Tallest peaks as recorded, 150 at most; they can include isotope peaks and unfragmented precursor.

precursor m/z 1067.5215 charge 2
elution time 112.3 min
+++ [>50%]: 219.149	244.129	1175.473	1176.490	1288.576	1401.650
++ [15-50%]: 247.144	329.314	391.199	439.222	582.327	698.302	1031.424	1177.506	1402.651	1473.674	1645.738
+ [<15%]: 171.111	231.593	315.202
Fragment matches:
y3 439.222
y6 698.302
y9 1031.424
y11 1175.473
y12 1288.576
y13 1401.650
b2 247.144
b4 391.199
a2 219.149
VA internal 171.111
VSG internal 244.129
y13+i 1402.651
Top hit: FVSGVATALLGSGEFSGDEYK
Estimated confidence: high, 90%
Modified residues: none
Chemical formula: C96H144N22O33
Precursor error: +0.9 ppm
Explained intensity: 71%
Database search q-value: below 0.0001
Precursor neutral mass: 2133.028 Da
Residues whose order the peaks leave open: F1-V2, S3-G4, V5-A8, G11-S12, G13-F15, S16-D18, E19-K21

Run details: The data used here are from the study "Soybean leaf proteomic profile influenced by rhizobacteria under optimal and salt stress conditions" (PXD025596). Sample: Glycine max. The sample: material: leaf; setting: growth chamber, vermiculite; time: 28 days after planting. The sample was digested using trypsin. MS/MS acquired on Q Exactive HF.